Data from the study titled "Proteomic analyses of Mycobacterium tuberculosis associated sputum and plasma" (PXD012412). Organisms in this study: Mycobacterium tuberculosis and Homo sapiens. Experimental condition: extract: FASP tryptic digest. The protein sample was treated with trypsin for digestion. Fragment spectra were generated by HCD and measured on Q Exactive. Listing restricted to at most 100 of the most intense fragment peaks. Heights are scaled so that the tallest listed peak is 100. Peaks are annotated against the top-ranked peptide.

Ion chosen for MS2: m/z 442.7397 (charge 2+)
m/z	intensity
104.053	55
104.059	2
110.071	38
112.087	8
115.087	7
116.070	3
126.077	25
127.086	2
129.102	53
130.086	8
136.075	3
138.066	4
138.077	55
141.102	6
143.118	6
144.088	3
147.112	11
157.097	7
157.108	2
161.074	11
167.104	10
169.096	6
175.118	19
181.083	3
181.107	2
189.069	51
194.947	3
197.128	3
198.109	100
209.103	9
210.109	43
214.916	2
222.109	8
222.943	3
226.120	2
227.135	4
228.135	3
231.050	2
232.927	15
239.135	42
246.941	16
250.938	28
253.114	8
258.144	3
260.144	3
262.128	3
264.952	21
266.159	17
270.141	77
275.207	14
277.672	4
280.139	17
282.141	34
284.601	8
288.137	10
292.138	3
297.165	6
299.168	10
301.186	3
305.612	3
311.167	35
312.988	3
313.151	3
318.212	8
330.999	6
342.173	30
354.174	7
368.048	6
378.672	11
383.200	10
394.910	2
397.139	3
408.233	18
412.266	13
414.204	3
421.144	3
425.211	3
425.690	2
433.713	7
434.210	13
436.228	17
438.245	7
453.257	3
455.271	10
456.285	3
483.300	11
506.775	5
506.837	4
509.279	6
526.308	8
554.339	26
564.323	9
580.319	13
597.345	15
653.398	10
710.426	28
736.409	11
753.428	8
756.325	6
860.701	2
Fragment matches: 147.11 (y1), 318.21 (y2), 455.27 (y3), 526.31 (y4), 597.35 (y5), 753.43 (y7), 189.07 (b2), 288.14 (b3), 129.10 (y1-H2O), 130.09 (y1-NH3), 301.19 (y2-NH3), 438.25 (y3-NH3), 509.28 (y4-NH3), 580.32 (y5-NH3), 736.41 (y7-NH3), 161.07 (a2), 260.14 (a3), 228.14 (int. GVA), 280.14 (int. AAH), 299.17 (int. GVAA), 104.05 (imm M), 110.07 (imm H)
Call: MGVAAHK(carb)K (strong)
Monoisotopic mass: 883.4698 Da; Explained intensity: 27%; From protein: Protein S100-A8 (S100A8, P05109); Position in protein: 78-85; Stretches of unproven order: none